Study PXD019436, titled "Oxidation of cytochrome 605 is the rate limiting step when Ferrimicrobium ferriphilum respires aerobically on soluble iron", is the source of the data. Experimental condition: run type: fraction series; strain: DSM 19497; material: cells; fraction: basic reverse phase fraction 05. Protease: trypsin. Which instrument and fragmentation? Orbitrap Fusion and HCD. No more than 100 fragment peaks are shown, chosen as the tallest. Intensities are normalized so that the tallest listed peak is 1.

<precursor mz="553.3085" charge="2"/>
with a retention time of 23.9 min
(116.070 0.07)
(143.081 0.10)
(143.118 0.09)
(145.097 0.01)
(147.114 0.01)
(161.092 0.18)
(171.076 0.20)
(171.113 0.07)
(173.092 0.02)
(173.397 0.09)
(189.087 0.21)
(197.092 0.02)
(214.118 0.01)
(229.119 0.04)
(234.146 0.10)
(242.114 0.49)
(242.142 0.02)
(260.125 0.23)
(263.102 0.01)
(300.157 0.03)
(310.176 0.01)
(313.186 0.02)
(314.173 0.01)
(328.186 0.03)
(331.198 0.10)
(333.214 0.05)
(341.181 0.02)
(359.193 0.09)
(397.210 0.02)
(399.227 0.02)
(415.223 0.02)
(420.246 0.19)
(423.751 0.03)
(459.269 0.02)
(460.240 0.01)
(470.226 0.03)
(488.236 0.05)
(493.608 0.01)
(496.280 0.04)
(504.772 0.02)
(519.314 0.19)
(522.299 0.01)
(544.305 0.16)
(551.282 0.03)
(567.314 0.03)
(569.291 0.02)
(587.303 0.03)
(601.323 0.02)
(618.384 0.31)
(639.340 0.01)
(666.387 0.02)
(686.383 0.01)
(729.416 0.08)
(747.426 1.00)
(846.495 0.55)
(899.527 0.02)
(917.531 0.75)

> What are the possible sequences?
STAVEVVSVSK (prob. 99%)

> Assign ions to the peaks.
143.118 -> internal-AV-CO; 145.097 -> internal-TA-CO; 147.114 -> y1; 161.092 -> a2; 171.076 -> b2-H2O; 171.113 -> internal-AV; 173.092 -> internal-TA; 189.087 -> b2; 229.119 -> internal-VE; 234.146 -> y2; 242.114 -> b3-H2O; 260.125 -> b3; 300.157 -> internal-AVE; 310.176 -> internal-VEV-H2O; 328.186 -> internal-VEV; 331.198 -> a4; 333.214 -> y3; 341.181 -> b4-H2O; 359.193 -> b4; 399.227 -> internal-AVEV; 415.223 -> internal-EVVS; 420.246 -> y4; 423.751 -> y8++; 459.269 -> y9++; 460.240 -> a5; 470.226 -> b5-H2O; 488.236 -> b5; 519.314 -> y5; 544.305 -> p-H2O++; 569.291 -> b6-H2O; 587.303 -> b6; 618.384 -> y6; 729.416 -> y7-H2O; 747.426 -> y7; 846.495 -> y8; 899.527 -> y9-H2O; 917.531 -> y9

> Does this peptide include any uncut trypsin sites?
None present.

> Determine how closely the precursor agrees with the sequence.
-0.2 ppm, based on a calculated m/z of 553.3086.